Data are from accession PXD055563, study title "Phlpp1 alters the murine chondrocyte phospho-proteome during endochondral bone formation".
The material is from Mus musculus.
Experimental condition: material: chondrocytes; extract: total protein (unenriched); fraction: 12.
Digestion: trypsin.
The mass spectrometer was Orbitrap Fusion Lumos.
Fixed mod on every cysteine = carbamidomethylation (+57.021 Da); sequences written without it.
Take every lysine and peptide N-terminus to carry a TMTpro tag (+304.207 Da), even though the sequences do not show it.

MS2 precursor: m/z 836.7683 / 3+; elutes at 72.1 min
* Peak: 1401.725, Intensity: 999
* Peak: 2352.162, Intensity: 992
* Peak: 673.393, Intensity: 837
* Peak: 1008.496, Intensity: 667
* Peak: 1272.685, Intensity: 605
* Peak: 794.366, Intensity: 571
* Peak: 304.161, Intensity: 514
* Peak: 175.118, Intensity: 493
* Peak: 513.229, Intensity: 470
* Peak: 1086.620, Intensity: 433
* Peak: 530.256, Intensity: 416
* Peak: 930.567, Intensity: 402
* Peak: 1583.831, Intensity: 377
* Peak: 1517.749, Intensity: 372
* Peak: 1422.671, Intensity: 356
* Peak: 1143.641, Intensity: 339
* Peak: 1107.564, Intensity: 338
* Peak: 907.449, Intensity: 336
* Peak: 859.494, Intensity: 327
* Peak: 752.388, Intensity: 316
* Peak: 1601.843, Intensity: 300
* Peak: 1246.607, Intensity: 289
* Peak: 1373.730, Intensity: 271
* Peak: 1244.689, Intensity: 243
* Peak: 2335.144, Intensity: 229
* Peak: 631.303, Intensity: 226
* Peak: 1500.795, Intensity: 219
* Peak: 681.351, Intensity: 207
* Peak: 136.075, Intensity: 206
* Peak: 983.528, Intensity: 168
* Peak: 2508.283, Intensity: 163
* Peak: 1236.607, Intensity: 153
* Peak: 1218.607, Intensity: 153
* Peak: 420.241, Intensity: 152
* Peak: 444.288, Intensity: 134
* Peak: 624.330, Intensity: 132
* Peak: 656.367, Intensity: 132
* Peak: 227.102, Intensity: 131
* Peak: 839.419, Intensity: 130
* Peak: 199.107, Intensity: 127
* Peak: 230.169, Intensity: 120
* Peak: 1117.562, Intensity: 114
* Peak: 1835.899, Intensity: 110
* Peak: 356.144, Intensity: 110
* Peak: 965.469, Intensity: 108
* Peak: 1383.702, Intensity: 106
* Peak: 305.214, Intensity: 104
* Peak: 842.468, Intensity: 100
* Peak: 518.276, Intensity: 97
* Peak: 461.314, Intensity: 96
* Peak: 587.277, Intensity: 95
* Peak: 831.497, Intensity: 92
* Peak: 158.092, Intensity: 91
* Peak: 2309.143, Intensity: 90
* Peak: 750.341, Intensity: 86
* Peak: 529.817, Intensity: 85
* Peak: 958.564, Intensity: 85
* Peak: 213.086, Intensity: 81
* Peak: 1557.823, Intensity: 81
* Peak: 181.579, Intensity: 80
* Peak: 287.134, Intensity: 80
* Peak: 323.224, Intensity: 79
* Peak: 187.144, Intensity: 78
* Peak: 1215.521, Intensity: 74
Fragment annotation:
* 175.118 = y1
* 304.161 = y2
* 530.256 = y4
* 631.303 = y5
* 794.366 = y6
* 907.449 = y7
* 1008.496 = y8
* 1107.564 = y9
* 1236.607 = y10
* 1422.671 = y12
* 1835.899 = y16
* 461.314 = b1
* 673.393 = b3
* 859.494 = b5
* 958.564 = b6
* 1086.620 = b7
* 1143.641 = b8
* 1272.685 = b9
* 1401.725 = b10
* 1500.795 = b11
* 1601.843 = b12
* 158.092 = y1-NH3
* 287.134 = y2-NH3
* 513.229 = y4-NH3
* 1218.607 = y10-H2O
* 656.367 = b3-NH3
* 842.468 = b5-NH3
* 1583.831 = b12-H2O
* 831.497 = a5
* 930.567 = a6
* 1244.689 = a9
* 1373.730 = a10
* 2508.283 = parent
* 199.107 = int. TP
* 213.086 = int. PD
* 227.102 = int. PE
* 356.144 = int. PEE
* 136.075 = immonium Y
* 305.214 = intact tag
Shortlist:
1. RPDVSVQGEEVTLYTPEER (0.99)
Molecular formula: C102[13C]7H175N27[15N]2O38
Calculated mass: 2507.2828 Da
Precursor error: +0.1 ppm
Share of listed intensity explained: 73%
Protein match: Exosome complex component RRP45 (Exosc9, Q9JHI7)
Location: 162-180
Species: Mus musculus
Precursor neutral mass: 2507.283 Da